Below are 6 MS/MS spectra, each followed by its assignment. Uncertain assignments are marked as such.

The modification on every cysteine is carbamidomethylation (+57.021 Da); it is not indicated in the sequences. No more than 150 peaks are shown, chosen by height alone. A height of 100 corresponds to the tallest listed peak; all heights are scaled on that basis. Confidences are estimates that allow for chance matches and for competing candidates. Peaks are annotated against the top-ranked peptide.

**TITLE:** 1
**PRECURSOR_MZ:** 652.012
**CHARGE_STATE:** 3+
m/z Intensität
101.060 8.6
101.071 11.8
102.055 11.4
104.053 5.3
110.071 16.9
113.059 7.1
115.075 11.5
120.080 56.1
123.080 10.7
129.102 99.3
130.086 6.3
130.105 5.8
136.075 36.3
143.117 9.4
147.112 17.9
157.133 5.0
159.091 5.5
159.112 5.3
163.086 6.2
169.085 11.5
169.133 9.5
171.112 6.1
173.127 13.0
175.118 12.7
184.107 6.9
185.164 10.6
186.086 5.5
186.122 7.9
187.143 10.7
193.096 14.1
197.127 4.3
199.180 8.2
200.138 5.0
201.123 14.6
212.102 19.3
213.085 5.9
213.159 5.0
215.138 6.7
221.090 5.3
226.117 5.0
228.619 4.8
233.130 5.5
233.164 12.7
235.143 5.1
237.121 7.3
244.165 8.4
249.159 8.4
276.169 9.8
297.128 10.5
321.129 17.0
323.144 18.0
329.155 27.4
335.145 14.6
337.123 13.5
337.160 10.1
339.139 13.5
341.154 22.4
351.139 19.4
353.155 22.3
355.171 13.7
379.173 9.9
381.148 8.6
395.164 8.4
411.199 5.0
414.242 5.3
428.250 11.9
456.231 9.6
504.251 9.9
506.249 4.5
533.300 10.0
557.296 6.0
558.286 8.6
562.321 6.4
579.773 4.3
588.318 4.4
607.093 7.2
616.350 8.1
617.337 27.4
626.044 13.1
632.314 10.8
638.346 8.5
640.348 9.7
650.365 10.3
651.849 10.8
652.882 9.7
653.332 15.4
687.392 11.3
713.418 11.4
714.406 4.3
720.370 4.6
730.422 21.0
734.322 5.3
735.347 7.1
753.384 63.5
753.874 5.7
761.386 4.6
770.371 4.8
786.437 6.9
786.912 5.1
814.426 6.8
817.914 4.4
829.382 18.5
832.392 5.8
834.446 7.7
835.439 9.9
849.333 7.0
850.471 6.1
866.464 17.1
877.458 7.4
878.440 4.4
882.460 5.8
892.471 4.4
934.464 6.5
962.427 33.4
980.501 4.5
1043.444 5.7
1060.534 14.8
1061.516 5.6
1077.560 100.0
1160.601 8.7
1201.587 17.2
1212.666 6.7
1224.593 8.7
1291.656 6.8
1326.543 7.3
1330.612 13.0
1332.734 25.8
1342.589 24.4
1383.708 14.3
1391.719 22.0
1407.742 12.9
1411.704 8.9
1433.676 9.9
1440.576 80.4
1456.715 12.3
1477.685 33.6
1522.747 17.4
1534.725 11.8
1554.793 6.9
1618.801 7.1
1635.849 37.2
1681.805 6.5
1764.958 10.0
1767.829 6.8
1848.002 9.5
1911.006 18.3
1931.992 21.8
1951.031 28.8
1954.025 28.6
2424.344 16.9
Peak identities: y1 (147.112), y5 (533.300), y7 (753.384), y8 (866.464), y9 (980.501), y10 (1077.560), y11 (1224.593), y15 (1635.849), y16++ (882.460), b4 (504.251), b5 (617.337), b6 (730.422), b7 (877.458), y1-H2O (129.102), y1-NH3 (130.086), y10-NH3 (1060.534), y11-CH4SO (1160.601), y15-NH3 (1618.801), y16-CH4SO++ (850.471), a1 (163.086), imm Q (101.071), imm M (104.053), imm F (120.080), imm Y (136.075), y1-H2O isotope (130.105)
Match: (carb)-FKGQILM(ox)PNIGYGSNKK
Probability correct: 40%
Neutral mass: 1953.014 Da

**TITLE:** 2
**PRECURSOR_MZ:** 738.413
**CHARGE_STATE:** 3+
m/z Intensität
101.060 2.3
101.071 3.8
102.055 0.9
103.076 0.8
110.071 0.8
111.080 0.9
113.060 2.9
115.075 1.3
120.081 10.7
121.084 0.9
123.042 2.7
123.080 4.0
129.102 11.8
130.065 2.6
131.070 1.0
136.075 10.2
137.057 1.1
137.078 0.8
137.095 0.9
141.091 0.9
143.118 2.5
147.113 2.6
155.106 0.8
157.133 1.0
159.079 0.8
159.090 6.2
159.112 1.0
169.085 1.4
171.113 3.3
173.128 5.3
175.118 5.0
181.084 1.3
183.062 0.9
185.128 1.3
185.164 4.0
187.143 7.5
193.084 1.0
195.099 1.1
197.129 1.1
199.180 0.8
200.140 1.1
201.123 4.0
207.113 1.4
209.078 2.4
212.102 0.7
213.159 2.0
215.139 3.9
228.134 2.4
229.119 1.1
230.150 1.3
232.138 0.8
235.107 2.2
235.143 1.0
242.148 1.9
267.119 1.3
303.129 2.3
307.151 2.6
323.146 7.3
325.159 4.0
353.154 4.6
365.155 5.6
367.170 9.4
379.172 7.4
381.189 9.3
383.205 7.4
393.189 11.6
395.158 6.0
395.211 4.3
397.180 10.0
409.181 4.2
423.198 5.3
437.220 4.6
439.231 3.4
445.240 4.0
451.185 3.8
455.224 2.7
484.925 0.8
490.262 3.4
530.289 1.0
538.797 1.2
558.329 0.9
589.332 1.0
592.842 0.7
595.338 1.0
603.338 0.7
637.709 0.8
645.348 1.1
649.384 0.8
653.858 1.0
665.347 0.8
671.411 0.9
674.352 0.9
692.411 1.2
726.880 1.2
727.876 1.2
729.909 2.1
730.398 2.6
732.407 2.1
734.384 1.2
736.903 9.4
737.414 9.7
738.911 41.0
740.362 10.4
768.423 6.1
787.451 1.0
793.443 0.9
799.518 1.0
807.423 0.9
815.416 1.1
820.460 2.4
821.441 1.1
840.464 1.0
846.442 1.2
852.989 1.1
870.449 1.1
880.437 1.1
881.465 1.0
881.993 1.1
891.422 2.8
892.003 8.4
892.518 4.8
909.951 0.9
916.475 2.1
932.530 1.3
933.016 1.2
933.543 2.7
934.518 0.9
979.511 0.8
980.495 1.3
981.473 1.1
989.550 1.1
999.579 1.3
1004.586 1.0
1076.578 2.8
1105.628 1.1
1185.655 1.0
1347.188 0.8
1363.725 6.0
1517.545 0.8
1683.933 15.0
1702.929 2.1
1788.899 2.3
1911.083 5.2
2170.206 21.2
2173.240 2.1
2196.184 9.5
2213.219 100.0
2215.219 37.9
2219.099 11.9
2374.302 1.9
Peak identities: y1 (175.118), y2 (232.138), y5 (558.329), y6 (671.411), y7 (799.518), y11++ (592.842), y12++ (649.384), y16 (1683.933), y17++ (892.003), y18 (1911.083), b3 (303.129), b5 (530.289), b9 (916.475), b4-H2O++ (207.113), precursor-H2O+++ (732.407), precursor (2213.219), imm Q (101.071), imm E (102.055)
Match: (carb)-SATKVTADVINAAEKLQVVGR
Probability correct: 35%
Neutral mass: 2212.217 Da

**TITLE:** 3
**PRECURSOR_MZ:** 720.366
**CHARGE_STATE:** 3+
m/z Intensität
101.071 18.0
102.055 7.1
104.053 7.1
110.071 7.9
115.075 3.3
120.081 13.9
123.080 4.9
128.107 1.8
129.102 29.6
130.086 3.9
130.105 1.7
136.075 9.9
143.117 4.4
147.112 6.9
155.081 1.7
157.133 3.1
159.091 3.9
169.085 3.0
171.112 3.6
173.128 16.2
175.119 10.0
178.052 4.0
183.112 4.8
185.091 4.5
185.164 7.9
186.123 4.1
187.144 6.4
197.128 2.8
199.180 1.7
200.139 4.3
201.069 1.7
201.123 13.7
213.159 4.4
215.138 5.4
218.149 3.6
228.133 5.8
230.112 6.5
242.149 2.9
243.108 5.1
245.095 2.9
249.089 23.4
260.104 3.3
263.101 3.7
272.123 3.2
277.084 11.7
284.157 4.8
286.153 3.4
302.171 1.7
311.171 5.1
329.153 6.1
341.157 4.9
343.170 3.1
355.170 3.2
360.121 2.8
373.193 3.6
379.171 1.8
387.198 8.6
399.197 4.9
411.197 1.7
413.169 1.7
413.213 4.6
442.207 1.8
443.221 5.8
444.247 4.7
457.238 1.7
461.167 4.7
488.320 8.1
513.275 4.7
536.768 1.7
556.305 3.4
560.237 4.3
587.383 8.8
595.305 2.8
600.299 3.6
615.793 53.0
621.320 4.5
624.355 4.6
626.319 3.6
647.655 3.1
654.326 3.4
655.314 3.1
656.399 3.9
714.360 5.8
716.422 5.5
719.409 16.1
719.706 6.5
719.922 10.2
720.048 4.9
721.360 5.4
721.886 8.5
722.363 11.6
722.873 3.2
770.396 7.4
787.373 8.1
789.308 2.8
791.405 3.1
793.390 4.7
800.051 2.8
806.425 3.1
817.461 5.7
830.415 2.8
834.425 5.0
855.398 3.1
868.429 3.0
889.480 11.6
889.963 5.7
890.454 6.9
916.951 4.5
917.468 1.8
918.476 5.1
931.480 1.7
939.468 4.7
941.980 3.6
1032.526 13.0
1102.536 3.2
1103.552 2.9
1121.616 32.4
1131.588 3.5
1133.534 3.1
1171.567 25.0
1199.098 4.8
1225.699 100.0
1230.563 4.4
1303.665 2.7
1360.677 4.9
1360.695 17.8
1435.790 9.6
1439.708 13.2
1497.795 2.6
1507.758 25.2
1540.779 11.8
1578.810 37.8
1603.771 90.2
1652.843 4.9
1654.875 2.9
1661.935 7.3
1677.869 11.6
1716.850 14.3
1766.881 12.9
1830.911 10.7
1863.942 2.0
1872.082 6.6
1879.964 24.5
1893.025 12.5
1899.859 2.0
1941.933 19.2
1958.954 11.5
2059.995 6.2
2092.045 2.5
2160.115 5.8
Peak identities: y1 (175.119), y4 (488.320), y5 (587.383), y6 (716.422), y7 (817.461), y13 (1603.771), y14 (1716.850), y15 (1830.911), y16 (1958.954), y17 (2059.995), b2 (201.123), b4 (443.221), b5 (556.305), y13-H2O++ (793.390), y16-NH3 (1941.933), b2-H2O (183.112), b3-H2O (311.171), a2 (173.128), precursor-H2O+++ (714.360), internal TQNL (457.238), imm Q (101.071), imm E (102.055), imm M (104.053)
Match: VTQNLPM(ox)K(cr)EGCTEVSLLR
Probability correct: 55%
Neutral mass: 2158.076 Da

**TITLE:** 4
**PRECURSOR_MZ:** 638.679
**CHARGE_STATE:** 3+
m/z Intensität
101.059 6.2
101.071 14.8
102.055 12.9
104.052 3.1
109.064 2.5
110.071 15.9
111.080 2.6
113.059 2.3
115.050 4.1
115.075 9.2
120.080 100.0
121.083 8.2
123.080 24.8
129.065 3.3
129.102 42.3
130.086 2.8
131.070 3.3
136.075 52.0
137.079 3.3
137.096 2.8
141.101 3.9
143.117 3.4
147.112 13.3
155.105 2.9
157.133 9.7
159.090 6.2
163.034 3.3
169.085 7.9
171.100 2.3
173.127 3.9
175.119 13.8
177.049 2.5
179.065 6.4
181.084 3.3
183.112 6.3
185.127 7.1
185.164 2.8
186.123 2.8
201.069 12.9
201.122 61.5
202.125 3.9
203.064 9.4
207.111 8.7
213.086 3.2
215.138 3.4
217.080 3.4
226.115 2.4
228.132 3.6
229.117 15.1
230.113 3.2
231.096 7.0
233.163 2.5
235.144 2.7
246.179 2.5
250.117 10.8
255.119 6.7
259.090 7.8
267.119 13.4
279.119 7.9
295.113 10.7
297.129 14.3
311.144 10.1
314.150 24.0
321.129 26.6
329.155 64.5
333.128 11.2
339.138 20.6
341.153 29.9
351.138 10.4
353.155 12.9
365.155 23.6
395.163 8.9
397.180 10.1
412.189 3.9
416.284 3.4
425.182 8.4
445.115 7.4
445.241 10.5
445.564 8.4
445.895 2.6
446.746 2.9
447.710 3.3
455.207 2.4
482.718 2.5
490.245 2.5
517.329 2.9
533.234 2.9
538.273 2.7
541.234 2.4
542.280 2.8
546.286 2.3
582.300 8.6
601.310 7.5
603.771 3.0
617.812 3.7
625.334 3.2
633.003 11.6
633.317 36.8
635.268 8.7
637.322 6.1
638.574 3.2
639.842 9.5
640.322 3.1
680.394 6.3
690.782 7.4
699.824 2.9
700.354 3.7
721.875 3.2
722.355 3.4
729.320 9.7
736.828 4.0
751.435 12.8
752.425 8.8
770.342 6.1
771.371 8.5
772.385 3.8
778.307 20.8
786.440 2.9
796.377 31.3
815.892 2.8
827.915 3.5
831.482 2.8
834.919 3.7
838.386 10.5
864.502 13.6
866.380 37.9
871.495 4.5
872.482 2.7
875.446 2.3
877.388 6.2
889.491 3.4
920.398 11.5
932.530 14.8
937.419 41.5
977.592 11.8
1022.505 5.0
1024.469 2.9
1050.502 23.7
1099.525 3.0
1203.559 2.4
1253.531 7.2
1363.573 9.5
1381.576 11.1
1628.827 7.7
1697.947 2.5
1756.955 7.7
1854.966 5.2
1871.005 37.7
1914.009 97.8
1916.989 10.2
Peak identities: y1 (147.112), y2 (246.179), y4 (416.284), y5 (517.329), y6 (680.394), y7 (751.435), y8 (864.502), y9 (977.592), y14++ (786.440), y16 (1756.955), b6 (729.320), b7 (866.380), b8 (937.419), b9 (1050.502), b10++ (582.300), b11++ (617.812), b15++ (834.919), y1-H2O (129.102), y1-NH3 (130.086), b7-NH3++ (425.182), b8-NH3 (920.398), b16-H2O++ (875.446), a7 (838.386), a9 (1022.505), precursor-NH3+++ (633.003), precursor (1914.009), imm Q (101.071), imm E (102.055), imm H (110.071), imm Y (136.075), imm Y isotope (137.079)
Match: (carb)-NGQTREHALLAYTLGVK
Probability correct: 60%
Neutral mass: 1913.015 Da

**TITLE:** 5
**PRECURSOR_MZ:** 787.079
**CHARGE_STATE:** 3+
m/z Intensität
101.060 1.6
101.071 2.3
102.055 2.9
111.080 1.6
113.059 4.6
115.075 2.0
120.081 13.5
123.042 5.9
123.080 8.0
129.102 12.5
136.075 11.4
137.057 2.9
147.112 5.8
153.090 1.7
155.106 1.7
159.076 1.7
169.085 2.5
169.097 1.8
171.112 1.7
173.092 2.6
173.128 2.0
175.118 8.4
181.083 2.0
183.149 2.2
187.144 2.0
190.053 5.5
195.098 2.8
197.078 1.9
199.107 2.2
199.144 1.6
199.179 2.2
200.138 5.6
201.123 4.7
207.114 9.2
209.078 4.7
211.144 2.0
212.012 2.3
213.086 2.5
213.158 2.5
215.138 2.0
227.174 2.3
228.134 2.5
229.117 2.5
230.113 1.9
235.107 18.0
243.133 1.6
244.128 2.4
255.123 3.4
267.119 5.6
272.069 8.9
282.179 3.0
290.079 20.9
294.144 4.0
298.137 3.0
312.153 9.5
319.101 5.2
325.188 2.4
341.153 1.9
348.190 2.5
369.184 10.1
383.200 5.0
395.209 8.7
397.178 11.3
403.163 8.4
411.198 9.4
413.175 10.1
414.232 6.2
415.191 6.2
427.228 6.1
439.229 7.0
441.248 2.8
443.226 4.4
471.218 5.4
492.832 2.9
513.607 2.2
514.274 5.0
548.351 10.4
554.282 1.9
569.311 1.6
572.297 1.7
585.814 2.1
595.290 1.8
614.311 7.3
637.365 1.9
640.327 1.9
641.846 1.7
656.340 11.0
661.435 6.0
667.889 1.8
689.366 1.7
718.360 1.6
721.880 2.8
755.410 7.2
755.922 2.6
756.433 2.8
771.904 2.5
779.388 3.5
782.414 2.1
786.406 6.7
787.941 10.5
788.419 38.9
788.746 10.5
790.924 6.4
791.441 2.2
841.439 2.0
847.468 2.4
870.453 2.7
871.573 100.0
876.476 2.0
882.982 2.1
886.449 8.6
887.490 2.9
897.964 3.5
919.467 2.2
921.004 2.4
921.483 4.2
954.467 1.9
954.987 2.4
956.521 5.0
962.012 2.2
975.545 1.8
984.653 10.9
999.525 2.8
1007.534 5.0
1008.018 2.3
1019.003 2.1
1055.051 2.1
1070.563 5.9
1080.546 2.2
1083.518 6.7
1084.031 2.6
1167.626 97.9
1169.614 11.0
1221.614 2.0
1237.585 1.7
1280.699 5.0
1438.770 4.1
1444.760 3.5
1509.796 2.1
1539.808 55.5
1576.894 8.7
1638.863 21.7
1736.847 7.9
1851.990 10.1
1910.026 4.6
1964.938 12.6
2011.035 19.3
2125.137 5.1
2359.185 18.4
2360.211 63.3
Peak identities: y1 (175.118), y4 (569.311), y5 (656.340), y7 (886.449), y8 (999.525), y9 (1070.563), y10 (1167.626), y11 (1280.699), y13 (1438.770), y14 (1509.796), y14++ (755.410), y15++ (790.924), y16++ (847.468), y17++ (882.982), y18 (1851.990), y20 (2125.137), b2 (235.107), b3 (348.190), b7 (779.388), y15-NH3++ (782.414), a2 (207.114), internal AAS (230.113), internal ALP (282.179), imm Y (136.075)
Match: YAICSALAASALPALVMSK(lac)GHR
Probability correct: 65%
Neutral mass: 2358.215 Da

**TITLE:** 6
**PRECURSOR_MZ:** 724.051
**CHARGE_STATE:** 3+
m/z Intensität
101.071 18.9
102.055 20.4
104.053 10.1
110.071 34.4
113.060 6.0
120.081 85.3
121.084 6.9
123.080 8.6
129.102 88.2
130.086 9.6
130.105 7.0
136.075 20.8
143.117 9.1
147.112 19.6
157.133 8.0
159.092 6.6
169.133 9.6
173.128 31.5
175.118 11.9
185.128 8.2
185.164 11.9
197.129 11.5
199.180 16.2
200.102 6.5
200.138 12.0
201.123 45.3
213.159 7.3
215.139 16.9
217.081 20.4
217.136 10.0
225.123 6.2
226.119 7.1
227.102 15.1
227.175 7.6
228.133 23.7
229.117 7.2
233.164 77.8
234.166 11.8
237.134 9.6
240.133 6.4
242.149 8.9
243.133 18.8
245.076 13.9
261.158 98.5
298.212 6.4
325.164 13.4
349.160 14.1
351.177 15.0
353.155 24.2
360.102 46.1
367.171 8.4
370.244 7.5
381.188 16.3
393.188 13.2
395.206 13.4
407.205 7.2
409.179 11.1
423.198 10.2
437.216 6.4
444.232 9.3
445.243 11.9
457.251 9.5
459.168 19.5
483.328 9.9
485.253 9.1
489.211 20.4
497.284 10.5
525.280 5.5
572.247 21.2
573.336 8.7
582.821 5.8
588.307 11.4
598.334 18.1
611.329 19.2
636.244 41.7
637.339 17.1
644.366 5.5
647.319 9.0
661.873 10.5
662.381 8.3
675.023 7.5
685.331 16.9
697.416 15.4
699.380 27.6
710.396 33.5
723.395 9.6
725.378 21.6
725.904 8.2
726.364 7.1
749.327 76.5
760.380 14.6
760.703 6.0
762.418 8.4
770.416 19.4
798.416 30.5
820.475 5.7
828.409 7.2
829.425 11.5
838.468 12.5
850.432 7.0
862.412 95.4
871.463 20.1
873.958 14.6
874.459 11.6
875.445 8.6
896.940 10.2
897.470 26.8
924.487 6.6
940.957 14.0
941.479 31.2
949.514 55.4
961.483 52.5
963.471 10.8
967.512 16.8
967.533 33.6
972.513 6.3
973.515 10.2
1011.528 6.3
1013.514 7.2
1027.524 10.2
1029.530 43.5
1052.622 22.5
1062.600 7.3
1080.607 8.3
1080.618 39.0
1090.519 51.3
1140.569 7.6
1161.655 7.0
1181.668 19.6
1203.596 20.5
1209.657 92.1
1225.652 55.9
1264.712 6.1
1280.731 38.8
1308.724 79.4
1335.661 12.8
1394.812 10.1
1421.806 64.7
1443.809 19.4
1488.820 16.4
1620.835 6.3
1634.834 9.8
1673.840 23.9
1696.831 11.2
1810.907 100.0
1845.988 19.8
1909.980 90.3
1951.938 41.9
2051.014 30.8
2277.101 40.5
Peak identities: no ion series assigned
Match: unidentified
Neutral mass: 2169.131 Da

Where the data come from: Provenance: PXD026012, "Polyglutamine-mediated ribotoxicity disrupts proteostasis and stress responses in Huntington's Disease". Organisms in this study: Homo sapiens and Mus musculus. The study asks how polyglutamine-expanded huntingtin disrupts translation, leading to ribosome pausing, collisions and eIF5A depletion in Huntington's disease models. Proteomics was done on isolated polysomes, including RNase-digested polysomes, and on detergent-resistant aggregate fractions from HD mouse brain and cultured cells. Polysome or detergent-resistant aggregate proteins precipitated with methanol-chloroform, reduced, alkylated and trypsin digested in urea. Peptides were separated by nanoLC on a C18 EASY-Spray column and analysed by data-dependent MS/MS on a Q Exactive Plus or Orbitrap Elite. The enzyme used for digestion was trypsin. Where isotope peaks gave a fragment's charge, it was converted to its singly charged m/z.